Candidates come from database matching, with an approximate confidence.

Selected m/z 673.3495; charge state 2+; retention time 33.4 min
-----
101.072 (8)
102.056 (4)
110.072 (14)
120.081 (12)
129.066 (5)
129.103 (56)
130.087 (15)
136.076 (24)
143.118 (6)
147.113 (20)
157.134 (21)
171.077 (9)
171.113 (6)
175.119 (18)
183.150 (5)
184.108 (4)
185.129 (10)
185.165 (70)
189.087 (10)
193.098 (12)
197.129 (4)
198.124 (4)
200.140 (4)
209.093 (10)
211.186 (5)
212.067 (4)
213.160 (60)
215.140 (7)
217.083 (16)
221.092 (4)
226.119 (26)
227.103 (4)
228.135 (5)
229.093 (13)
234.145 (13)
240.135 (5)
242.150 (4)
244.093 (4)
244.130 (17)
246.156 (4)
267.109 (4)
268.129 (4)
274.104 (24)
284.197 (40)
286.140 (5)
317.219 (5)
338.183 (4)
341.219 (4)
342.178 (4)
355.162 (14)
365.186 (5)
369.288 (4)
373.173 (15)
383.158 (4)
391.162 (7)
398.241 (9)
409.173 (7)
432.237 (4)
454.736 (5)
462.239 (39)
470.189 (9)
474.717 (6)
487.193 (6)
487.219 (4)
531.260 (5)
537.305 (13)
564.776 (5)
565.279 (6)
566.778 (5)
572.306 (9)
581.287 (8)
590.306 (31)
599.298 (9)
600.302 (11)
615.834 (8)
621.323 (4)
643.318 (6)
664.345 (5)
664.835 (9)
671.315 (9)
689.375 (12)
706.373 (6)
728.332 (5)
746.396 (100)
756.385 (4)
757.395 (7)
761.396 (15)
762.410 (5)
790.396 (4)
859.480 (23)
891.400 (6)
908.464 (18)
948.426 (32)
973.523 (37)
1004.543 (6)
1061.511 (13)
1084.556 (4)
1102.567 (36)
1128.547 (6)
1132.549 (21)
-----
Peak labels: 102.056: immonium E, 175.119: y(1), 226.119: b(2)-H2O, 227.103: b(2)-NH3, 244.130: b(2), 246.156: y(2), 355.162: b(3)-H2O, 365.186: y(7)-NH3++, 373.173: b(3), 432.237: y(3), 470.189: b(4)-NH3, 487.219: b(4), 572.306: a(5), 590.306: y(5), 600.302: b(5), 615.834: y(11)++, 664.345: precursor-H2O++, 664.835: precursor-NH3++, 689.375: y(6), 746.396: y(7), 756.385: b(7), 859.480: y(8), 973.523: y(9), 1084.556: y(10)-H2O, 1102.567: y(10)
Match: DKENIGVGTWAR
Match confidence: 0.99
Other candidates: none
Modified residues: none
Formula: C58H92N18O19
Share of listed intensity explained: 32%
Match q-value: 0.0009
Observed mass: 1344.684 Da
Order not fixed by the main ion series: G8-T9

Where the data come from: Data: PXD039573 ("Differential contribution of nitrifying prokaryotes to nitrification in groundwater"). Conditions of this sample: material: groundwater filter biomass (0.2 µm); setting: karstic carbonate rock aquifer groundwater; extract: phenol-chloroform protein extract, in-gel tryptic digest. Protein digestion was performed with trypsin. Instrument = Q Exactive HF; fragmentation = HCD.